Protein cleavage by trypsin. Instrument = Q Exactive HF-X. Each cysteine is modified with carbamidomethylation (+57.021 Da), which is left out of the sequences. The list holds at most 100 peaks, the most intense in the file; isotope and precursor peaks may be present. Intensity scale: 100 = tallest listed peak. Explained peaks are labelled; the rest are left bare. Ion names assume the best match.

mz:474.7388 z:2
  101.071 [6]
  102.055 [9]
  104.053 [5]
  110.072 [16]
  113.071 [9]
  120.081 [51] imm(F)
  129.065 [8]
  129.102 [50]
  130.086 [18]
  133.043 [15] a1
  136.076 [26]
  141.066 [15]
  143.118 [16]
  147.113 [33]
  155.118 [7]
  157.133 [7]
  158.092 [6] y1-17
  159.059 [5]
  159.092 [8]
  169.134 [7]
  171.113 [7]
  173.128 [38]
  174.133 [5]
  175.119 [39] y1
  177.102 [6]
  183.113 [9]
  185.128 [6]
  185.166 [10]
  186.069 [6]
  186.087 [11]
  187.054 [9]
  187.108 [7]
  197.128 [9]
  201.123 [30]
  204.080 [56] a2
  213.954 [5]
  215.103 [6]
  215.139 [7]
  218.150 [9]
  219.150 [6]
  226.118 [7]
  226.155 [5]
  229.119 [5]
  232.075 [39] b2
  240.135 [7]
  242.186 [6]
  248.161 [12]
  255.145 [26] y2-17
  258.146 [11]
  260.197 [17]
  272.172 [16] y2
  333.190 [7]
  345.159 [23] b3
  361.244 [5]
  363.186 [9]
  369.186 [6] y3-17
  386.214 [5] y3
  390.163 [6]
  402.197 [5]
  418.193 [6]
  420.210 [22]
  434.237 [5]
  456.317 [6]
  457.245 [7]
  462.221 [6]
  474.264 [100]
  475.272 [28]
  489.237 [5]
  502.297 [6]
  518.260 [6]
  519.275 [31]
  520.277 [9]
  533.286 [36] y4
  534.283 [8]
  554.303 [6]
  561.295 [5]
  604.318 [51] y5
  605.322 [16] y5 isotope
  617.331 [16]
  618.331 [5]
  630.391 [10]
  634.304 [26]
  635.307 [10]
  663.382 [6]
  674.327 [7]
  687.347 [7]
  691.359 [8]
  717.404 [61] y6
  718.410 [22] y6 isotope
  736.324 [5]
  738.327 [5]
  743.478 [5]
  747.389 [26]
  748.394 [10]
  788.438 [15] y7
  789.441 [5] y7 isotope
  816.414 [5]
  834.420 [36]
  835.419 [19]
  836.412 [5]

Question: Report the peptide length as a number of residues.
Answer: Peptide length = 8 residues.

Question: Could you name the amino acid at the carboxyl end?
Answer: R (arginine).

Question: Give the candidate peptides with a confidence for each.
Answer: CALAFNPR, high, 99%

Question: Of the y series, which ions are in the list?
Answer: y1, y2, y3, y4, y5, y6 and y7.

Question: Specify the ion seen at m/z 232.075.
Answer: The signal at m/z 232.075 corresponds to b2, namely the first 2 residues (CA), charge 1+.

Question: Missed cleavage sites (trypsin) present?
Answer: Zero.